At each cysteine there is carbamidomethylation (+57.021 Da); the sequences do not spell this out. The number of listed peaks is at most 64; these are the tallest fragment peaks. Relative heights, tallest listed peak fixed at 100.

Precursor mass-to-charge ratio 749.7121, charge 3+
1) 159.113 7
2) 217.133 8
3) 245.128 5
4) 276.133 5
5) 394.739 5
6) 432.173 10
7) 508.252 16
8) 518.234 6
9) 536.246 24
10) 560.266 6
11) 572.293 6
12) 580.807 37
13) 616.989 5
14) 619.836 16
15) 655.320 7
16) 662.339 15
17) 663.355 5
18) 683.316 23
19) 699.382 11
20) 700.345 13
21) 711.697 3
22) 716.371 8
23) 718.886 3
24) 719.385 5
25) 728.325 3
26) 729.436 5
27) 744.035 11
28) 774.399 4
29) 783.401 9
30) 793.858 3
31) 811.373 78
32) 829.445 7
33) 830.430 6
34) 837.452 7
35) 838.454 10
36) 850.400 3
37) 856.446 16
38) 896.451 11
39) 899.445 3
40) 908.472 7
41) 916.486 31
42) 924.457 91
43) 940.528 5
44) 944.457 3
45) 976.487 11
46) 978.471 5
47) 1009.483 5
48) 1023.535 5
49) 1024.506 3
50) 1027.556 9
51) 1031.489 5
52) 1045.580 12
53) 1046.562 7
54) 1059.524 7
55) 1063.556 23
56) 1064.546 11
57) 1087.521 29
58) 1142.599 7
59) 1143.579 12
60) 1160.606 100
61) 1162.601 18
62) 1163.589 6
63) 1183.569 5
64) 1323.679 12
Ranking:
- [Gln->pyro-Glu]-QLSSHFQIYPFSLRKPNSD (very high)
Calculated monoisotopic mass: 2246.1120 Da
Error: +1.1 ppm
Bond coverage: 11 of 18
Protein: Ethanolaminephosphotransferase 1 (SELENOI, Q9C0D9)
Residues: 368-386
Species: Homo sapiens
Order taken from the database: Q1-H5, P16-D19
What each peak is:
1) 159.113 7 "?"
2) 217.133 8 "internal-PF-CO"
3) 245.128 5 "internal-PF"
4) 276.133 5 "internal-FQ"
5) 394.739 5 "?"
6) 432.173 10 "y4"
7) 508.252 16 "a5"
8) 518.234 6 "b5-H2O"
9) 536.246 24 "b5"
10) 560.266 6 "y5"
11) 572.293 6 "y10-NH3^2"
12) 580.807 37 "y10^2"
13) 616.989 5 "?"
14) 619.836 16 "?"
15) 655.320 7 "a6"
16) 662.339 15 "y11^2"
17) 663.355 5 "?"
18) 683.316 23 "b6"
19) 699.382 11 "?"
20) 700.345 13 "?"
21) 711.697 3 "?"
22) 716.371 8 "y6"
23) 718.886 3 "y12^2"
24) 719.385 5 "?"
25) 728.325 3 "?"
26) 729.436 5 "?"
27) 744.035 11 "parent-NH3^3"
28) 774.399 4 "y13-NH3^2"
29) 783.401 9 "?"
30) 793.858 3 "?"
31) 811.373 78 "b7"
32) 829.445 7 "y7"
33) 830.430 6 "?"
34) 837.452 7 "?"
35) 838.454 10 "?"
36) 850.400 3 "?"
37) 856.446 16 "y14^2"
38) 896.451 11 "?"
39) 899.445 3 "?"
40) 908.472 7 "?"
41) 916.486 31 "y8"
42) 924.457 91 "b8"
43) 940.528 5 "?"
44) 944.457 3 "?"
45) 976.487 11 "?"
46) 978.471 5 "?"
47) 1009.483 5 "?"
48) 1023.535 5 "?"
49) 1024.506 3 "?"
50) 1027.556 9 "?"
51) 1031.489 5 "?"
52) 1045.580 12 "?"
53) 1046.562 7 "?"
54) 1059.524 7 "a9"
55) 1063.556 23 "y9"
56) 1064.546 11 "?"
57) 1087.521 29 "b9"
58) 1142.599 7 "y10-H2O"
59) 1143.579 12 "y10-NH3"
60) 1160.606 100 "y10"
61) 1162.601 18 "?"
62) 1163.589 6 "?"
63) 1183.569 5 "?"
64) 1323.679 12 "y11"

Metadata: Taxonomy: Homo sapiens. Conditions of this sample: strain: U2OS; treatment: hydroxyurea; time: 24 h; extract: His10-SUMO-2 conjugate purification (denaturing). Frag. method: HCD.